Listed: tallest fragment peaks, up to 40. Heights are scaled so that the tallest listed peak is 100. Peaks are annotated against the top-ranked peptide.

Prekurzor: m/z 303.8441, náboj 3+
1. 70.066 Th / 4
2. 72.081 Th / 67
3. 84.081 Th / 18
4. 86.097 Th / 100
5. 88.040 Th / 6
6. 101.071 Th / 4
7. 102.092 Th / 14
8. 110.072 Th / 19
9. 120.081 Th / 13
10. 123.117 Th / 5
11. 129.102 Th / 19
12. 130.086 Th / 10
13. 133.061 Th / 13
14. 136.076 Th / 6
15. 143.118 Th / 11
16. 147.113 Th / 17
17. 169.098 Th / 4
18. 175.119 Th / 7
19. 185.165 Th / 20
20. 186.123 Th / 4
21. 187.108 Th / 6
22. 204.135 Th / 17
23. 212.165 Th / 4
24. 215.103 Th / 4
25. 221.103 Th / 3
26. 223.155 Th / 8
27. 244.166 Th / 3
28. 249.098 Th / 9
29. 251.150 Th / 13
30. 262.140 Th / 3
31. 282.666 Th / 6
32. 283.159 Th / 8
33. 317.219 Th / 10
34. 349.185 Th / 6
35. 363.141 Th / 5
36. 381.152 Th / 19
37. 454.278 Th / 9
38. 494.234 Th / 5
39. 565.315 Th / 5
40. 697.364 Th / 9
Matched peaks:
- 147.113: y1 +K
- 204.135: y2 +G
- 317.219: y3 +L
- 454.278: y4 +H
- 697.364: y6 +DQ
- 349.185: y6^2
- 129.102: y1-H2O
- 130.086: y1-NH3
- 186.123: y2-H2O
- 187.108: y2-NH3
- 565.315: y5-NH3
- 283.159: y5-NH3^2
- 185.165: a2
- 215.103: internal VD
- 223.155: internal HL-CO
- 251.150: internal HL
- 381.152: internal DQH
- 494.234: internal DQHL
- 72.081: Imm-V
- 84.081: Imm-K-NH3
- 86.097: Imm-L/I
- 88.040: Imm-D
- 101.071: Imm-Q
- 110.072: Imm-H
Interpretation: LVDQHLGK
Confidence: 0.99
Could also be: n/a
Mods: none
Monoisotopic mass: 908.5080 Da
Precursor mass error: +2.7 ppm
Explained intensity: 78%
Protein match: Myosin-4 (unc-54, P02566)
Species: Caenorhabditis elegans
Order not shown by the fragments: L1-V2, D3-Q4

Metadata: The study's record names Caenorhabditis elegans and Homo sapiens. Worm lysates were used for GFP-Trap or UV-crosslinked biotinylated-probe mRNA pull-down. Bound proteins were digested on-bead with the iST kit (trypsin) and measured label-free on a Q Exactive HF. For digestion, trypsin was used. Instrument: Q Exactive HF (fragmentation by HCD).